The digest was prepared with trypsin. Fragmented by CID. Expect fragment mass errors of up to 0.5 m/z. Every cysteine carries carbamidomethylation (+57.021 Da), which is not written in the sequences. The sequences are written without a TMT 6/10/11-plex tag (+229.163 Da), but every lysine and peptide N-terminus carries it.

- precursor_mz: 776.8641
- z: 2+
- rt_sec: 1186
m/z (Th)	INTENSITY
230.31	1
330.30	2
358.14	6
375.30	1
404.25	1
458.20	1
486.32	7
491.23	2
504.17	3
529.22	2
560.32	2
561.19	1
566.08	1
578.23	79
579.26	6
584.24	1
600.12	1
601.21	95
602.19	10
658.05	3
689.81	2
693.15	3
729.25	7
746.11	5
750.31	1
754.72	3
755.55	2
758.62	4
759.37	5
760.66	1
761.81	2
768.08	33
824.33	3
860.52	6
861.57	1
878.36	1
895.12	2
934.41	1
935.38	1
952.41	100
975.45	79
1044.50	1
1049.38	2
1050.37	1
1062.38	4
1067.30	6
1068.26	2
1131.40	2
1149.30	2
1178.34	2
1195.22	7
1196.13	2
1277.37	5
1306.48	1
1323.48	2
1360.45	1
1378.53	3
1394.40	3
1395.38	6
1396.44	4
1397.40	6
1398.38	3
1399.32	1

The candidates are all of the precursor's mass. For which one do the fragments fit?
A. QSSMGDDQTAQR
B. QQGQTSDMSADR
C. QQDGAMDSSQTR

The answer is C, QQDGAMDSSQTR. A count of matched b and y ions gives 3 for A, 6 for B and 20 for C.

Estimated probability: 99%
Assignments: {"b(1)": 358.14, "b(2)": 486.32, "y(5)": 578.23, "y(5) isotope": 579.26, "b(3)": 601.21, "b(3) isotope": 602.19, "y(6)": 693.15, "b(5)": 729.25, "parent-H2O^2+": 768.08, "y(7)": 824.33, "b(6)": 860.52, "b(6) isotope": 861.57, "y(9)": 952.41, "b(7)": 975.45, "b(8)": 1062.38, "y(10)": 1067.30, "y(10) isotope": 1068.26, "b(9)-H2O": 1131.40, "b(9)": 1149.30, "y(11)-NH3": 1178.34, "b(10)": 1277.37, "b(11)": 1378.53}